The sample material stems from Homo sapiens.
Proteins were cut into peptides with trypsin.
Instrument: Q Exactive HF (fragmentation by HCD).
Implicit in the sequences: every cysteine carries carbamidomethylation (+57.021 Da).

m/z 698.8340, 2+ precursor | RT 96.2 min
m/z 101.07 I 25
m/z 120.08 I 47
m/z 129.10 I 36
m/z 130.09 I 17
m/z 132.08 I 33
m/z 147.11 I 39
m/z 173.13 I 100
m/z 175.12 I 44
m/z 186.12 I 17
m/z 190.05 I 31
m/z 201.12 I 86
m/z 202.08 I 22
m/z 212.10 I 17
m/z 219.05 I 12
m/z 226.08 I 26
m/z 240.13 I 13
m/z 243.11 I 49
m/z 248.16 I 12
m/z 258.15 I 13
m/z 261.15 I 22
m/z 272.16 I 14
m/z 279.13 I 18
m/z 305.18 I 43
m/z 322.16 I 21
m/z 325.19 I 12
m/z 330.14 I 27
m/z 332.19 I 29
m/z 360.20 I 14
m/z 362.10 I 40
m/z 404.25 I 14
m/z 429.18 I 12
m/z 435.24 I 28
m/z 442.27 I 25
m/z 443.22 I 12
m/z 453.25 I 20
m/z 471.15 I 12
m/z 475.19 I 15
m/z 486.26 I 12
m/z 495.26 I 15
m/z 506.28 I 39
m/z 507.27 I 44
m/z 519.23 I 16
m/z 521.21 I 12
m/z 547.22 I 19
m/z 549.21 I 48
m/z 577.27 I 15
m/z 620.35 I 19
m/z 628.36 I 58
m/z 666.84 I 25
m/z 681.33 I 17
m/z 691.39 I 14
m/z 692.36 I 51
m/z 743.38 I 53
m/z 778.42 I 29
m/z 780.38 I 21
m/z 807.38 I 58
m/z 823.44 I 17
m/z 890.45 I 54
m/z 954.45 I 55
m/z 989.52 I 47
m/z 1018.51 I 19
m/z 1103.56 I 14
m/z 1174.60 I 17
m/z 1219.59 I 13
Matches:
1. ISNQFDWALM(+15.99)R | near certain, 99%
Molecular formula: C62H93N17O18S
Share of listed intensity explained: 45%
Backbone bonds with an ion: 8 of 10
Protein match: Leucine-rich PPR motif-containing protein, mitochondrial (LRPPRC, P42704)
Measured neutral mass: 1395.653 Da
Order not shown by the fragments: I1-S2, N3-Q4
Peak labels: 101.07 is imm(Q); 120.08 is imm(F); 173.13 is a2; 175.12 is y1; 201.12 is b2; 322.16 is y2; 330.14 is internal SNQ; 435.24 is y3; 442.27 is y4-CH4SO; 443.22 is b4; 506.28 is y4; 628.36 is y5-CH4SO; 692.36 is y5; 743.38 is y6-CH4SO; 807.38 is y6; 890.45 is y7-CH4SO; 954.45 is y7; 1018.51 is y8-CH4SO; 1219.59 is y10-CH4SO